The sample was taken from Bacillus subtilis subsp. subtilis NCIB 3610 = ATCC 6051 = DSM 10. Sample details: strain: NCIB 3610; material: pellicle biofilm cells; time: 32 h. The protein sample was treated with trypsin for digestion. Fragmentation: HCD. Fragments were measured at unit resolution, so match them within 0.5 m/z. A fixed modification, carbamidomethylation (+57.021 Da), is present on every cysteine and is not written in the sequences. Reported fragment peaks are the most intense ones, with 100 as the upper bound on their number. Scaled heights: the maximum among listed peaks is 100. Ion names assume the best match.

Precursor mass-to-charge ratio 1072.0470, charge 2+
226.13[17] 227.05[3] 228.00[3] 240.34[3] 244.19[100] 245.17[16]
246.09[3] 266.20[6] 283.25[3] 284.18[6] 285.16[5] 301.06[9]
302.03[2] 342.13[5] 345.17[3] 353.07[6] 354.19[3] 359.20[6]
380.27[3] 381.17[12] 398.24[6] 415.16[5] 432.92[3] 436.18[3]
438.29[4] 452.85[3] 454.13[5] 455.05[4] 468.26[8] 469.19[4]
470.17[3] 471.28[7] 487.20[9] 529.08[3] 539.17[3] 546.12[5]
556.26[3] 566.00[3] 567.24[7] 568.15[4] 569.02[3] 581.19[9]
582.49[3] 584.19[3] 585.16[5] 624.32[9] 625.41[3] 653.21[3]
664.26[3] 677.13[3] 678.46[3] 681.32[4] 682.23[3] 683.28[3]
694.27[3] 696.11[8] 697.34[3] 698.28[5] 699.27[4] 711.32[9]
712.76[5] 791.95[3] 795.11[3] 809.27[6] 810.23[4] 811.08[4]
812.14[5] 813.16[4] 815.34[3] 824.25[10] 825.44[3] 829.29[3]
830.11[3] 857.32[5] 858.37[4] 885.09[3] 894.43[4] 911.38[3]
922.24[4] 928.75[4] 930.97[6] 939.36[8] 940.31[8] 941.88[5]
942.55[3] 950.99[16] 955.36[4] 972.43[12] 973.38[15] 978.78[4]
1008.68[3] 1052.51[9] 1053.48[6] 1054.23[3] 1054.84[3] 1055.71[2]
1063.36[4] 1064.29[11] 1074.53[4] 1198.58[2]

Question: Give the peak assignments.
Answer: [(244.19, "y2"), (359.20, "y3"), (487.20, "y4"), (624.32, "y5"), (711.32, "y6"), (824.25, "y7"), (939.36, "y8"), (1052.51, "y9"), (284.18, "b3"), (398.24, "b4"), (584.19, "b6"), (698.28, "b7"), (829.29, "b8"), (226.13, "y2-H2O"), (342.13, "y3-NH3"), (694.27, "y6-NH3"), (1198.58, "y10-NH3"), (266.20, "b3-H2O"), (380.27, "b4-H2O"), (381.17, "b4-NH3"), (567.24, "b6-NH3"), (681.32, "b7-NH3"), (911.38, "b9-NH3"), (1074.53, "b10-NH3"), (556.26, "a6"), (625.41, "y5 M+1"), (825.44, "y7 M+1"), (1053.48, "y9 M+1")]

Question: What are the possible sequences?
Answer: LGINGENMVYLDLSHKDPK (firm, 99%)